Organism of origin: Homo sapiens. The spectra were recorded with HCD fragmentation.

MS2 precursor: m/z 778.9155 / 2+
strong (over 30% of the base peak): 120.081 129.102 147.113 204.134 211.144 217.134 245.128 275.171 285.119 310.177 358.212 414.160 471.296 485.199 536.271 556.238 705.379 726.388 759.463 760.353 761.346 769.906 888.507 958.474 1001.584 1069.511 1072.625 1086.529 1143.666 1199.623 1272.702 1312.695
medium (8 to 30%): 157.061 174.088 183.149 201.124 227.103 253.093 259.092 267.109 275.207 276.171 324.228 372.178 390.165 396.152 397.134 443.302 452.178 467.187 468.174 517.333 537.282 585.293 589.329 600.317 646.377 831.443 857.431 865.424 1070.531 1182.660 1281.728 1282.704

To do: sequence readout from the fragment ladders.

With m/z 778.9155 and charge 2+, the precursor has a neutral mass of 1555.816 Da.

Starting from water plus a proton (19.018), the y series reads from the C-terminus:
y1 147.113: +128.095 = K
y2 204.134: +57.021 = G
y3 275.171: +71.037 = A
y(n) 589.329: +314.158 = perhaps K + W (order unknown)
y(n) 726.388: +137.059 = H
y(n) 857.431: +131.043 = M
y(n) 958.474: +101.043 = T
y(n) 1086.529: +128.055 = Q
y(n) 1199.623: +113.094 = L/I
y(n) 1312.695: +113.072 = L/I
Interval from the last y ion to the full peptide (MH+): 244.13 = perhaps F + P, or L/I + M (order unknown)

b series, read from the N-terminus, starting from a proton (1.007):
b2 245.128: +244.121 = perhaps F + P, or L/I + M (order unknown)
b3 358.212: +113.084 = L/I
b4 471.296: +113.084 = L/I
b(n) 831.443: +360.147 = a gap of unknown composition

These singly charged ions give only part of the sequence: {244.121}LLQTMH{314.158}AGK. L = Leu or Ile.

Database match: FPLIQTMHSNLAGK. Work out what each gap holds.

Gap 244.121 -> FP (244.121)
Gap 314.158 -> SNL (314.159)
The whole peptide comes to 1555.818 Da, against 1555.816 measured.

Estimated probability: 99%
Fragment annotation: 120.08: immonium F | 129.10: y1-H2O | 147.11: y1 | 204.13: y2 | 217.13: a2 | 245.13: b2 | 275.17: y3 | 324.23: int. PLI | 358.21: b3 | 443.30: a4 | 471.30: b4 | 585.29: b10++ | 589.33: y6 | 600.32: y11++ | 705.38: y13++ | 726.39: y7 | 769.91: precursor-H2O++ | 831.44: b7 | 857.43: y8 | 958.47: y9 | 1069.51: y10-NH3 | 1086.53: y10 | 1199.62: y11 | 1312.70: y12